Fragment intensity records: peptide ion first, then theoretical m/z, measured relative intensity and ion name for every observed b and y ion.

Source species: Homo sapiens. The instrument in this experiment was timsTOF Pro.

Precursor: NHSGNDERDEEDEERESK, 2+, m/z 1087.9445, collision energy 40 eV
252.1091=100 b2
519.2885=76 y4
625.2325=94 b6
777.3737=91 y6
1150.4858=28 y9
1398.5153=39 b12

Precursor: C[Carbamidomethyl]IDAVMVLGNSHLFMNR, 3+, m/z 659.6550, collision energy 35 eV
274.1220=68 b2
289.1619=100 y2
389.1489=61 b3
409.2105=66 y6 2+
420.2024=13 y3
460.1860=59 b4
538.2587=74 y9 2+
559.2545=76 b5
567.2708=54 y4
594.8008=49 y10 2+
644.3350=72 y11 2+
680.3549=14 y5
709.8552=76 y12 2+
759.3894=49 y13 2+
789.3633=41 b7
817.4138=53 y6
852.4214=31 y15 2+
904.4458=25 y7
1018.4887=11 y8
1075.5101=68 y9
1188.5942=39 y10

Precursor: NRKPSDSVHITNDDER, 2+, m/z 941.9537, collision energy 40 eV
304.1616=100 y2
419.1885=51 y3
698.3580=34 b6
749.3060=59 y6
884.4584=30 b8
999.4490=75 y8

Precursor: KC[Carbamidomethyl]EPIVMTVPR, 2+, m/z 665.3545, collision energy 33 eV
272.1717=18 y2
289.1329=46 b2
371.2401=39 y3
418.1755=75 b3
472.2878=34 y4
515.2283=28 b4
603.3283=32 y5
628.3123=28 b5
702.3967=75 y6
727.3807=35 b6
815.4808=13 y7
858.4212=6 b7
912.5335=100 y8
959.4689=11 b8
1041.5762=38 y9
1058.5374=14 b9
1155.5901=12 b10
1201.6068=25 y10

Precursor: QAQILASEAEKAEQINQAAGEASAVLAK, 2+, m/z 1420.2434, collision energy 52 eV
331.2340=48 y3
501.3395=50 y5
588.3715=87 y6
659.4086=67 y7
845.4727=46 y9
912.4785=24 b9
916.5098=48 y10
987.5469=100 y11
1169.6161=46 b11
1229.6484=22 y13

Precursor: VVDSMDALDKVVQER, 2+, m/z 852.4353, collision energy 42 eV
401.2031=29 b4
432.2201=33 y3
531.2885=47 y4
630.3569=100 y5
647.2705=32 b6
758.4519=13 y6
873.4789=57 y7
946.4186=35 b9
986.5629=28 y8
1057.6000=33 y9
1172.6270=13 y10
1604.7948=13 y14

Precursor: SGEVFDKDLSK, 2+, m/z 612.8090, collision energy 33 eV
234.1448=39 y2
274.1034=55 b3
347.2289=14 y3
373.1718=76 b4
462.2558=28 y4
520.2402=85 b5
590.3508=34 y5
705.3777=92 y6
852.4462=100 y7
878.3890=31 b8
951.5146=14 y8
1078.5051=62 b10

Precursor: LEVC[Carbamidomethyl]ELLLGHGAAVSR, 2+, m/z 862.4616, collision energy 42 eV
243.1339=87 b2
262.1510=100 y2
342.2024=29 b3
361.2194=15 y3
502.2330=82 b4
560.3151=59 y6
631.2756=81 b5
697.3740=67 y7
744.3597=92 b6
754.3954=73 y8
857.4437=27 b7
867.4796=94 y9
970.5278=34 b8
980.5636=43 y10
1093.6477=38 y11
1382.7209=75 y13

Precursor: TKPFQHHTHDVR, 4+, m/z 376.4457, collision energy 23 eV
195.1108=17 y3 2+
274.1874=100 y2
314.1641=18 y5 2+
370.1979=7 b6 2+
382.6935=7 y6 2+
389.2143=17 y3
451.2230=26 y7 2+
515.2523=7 y8 2+
526.2732=12 y4
588.7865=6 y9 2+
627.3209=52 y5
637.3129=8 y10 2+
764.3798=29 y6
901.4387=19 y7
1029.4973=4 y8

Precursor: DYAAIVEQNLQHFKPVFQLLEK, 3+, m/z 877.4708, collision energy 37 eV
279.0975=100 b2
350.1347=28 b3
389.2395=40 y3
421.1718=90 b4
487.2895=53 y8 2+
534.2559=67 b5
633.3243=27 b6
693.4006=42 y11 2+
765.3728=22 b13 2+
935.0227=11 y15 2+
973.5717=11 y8
999.5440=45 y16 2+
1049.0782=50 y17 2+
1105.6202=25 y18 2+
1141.1388=61 y19 2+
1176.6573=59 y20 2+
1382.6699=28 b12

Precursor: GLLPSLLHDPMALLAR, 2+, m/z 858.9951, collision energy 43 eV
284.1969=93 b3
359.2401=13 y3
468.2816=28 b5
472.3242=45 y4
543.3613=75 y5
581.3657=58 b6
694.4498=44 b7
771.4545=100 y7
831.5087=56 b8
886.4815=53 y8
946.5356=12 b9
1023.5404=33 y9
1043.5884=55 b10
1136.6245=25 y10
1174.6289=39 b11
1433.7933=45 y13

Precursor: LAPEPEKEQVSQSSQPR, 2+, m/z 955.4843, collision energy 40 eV
400.2303=81 y3
411.2238=84 b4
487.2623=34 y4
574.2944=82 y5
637.3192=23 b6
702.3529=16 y6
765.4141=44 b7
789.3849=100 y7
888.4534=42 y8
1016.5120=79 y9
1022.5153=87 b9
1145.5546=45 y10

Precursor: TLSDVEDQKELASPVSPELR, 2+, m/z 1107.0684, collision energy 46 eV
288.2030=67 y2
417.1980=52 b4
514.2984=32 y4
516.2664=89 b5
601.3304=48 y5
645.3090=60 b6
700.3988=42 y6
760.3359=35 b7
797.4516=100 y7
884.4836=27 y8
955.5207=48 y9
1016.4895=27 b9
1068.6047=38 y10
1197.6473=12 y11
1329.6532=32 b12